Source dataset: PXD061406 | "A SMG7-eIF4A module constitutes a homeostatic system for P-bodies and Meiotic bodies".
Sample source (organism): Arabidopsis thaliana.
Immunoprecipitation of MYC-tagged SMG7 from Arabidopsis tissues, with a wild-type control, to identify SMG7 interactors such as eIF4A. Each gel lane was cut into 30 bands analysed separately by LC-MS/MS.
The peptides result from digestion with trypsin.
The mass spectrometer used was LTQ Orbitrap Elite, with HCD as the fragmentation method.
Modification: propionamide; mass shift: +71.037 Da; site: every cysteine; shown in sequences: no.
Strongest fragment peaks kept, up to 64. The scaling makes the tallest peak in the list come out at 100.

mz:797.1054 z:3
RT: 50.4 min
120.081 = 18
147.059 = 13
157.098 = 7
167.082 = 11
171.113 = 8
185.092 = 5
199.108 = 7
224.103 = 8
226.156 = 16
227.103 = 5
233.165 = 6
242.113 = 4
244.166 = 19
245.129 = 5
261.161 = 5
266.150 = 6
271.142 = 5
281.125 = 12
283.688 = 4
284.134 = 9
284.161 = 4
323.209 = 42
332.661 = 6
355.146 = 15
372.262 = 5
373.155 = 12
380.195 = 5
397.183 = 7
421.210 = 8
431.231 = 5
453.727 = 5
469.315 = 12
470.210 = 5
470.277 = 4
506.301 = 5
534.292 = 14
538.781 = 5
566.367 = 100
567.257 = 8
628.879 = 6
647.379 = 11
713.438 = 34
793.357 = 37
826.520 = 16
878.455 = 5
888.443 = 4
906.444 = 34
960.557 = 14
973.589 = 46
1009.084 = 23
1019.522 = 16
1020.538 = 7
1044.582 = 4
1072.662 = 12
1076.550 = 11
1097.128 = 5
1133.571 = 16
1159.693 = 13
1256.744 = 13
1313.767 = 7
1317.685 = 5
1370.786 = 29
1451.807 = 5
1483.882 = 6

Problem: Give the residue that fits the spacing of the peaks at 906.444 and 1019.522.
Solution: It works out to 113.078, which fits leucine or isoleucine (L/I) (residue mass 113.084).

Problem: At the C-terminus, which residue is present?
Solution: K (lysine).

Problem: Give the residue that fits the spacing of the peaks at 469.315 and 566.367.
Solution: They sit 97.052 apart, and that matches proline (P) (residue mass 97.053).

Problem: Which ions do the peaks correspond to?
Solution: y2 +PK = 244.166; y3 +K = 372.262; y4 +P = 469.315; y5 +P = 566.367; y5(2+) = 283.688; y6 +F = 713.438; y7 +I = 826.520; y8 +F = 973.589; y9 +V = 1072.662; y10 +S = 1159.693; y11 +P = 1256.744; y11(2+) = 628.879; y12 +G = 1313.767; y13 +G = 1370.786; y14 +L = 1483.882; y18(2+) = 960.557; y19(2+) +P = 1009.084; b2 +PT = 199.108; b3 +C = 373.155; b4 +P = 470.210; b5 +P = 567.257; b7 +PE = 793.357; b8 +L = 906.444; b9 +L = 1019.522; b10 +G = 1076.550; b11 +G = 1133.571; y2-H2O = 226.156; b3-H2O = 355.146; a2 = 171.113; int(PS-CO) = 157.098; int(PS-H2O) = 167.082; int(PS) = 185.092; int(GPS-H2O) = 224.103; int(PE) = 227.103; int(FI-CO) = 233.165; int(GPS) = 242.113; int(FP) = 245.129; int(FI) = 261.161; int(PSV-H2O) = 266.150; int(PSV) = 284.161; int(PPK) = 323.209; int(PPPE) = 421.210; int(PSVF) = 431.231; int(FPPK) = 470.277; int(PPPEL) = 534.292; int(PPPELL) = 647.379; Imm-F = 120.081

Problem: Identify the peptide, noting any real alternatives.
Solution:
1) PTCPPPELLGGPSVFIFPPKPK, 0.99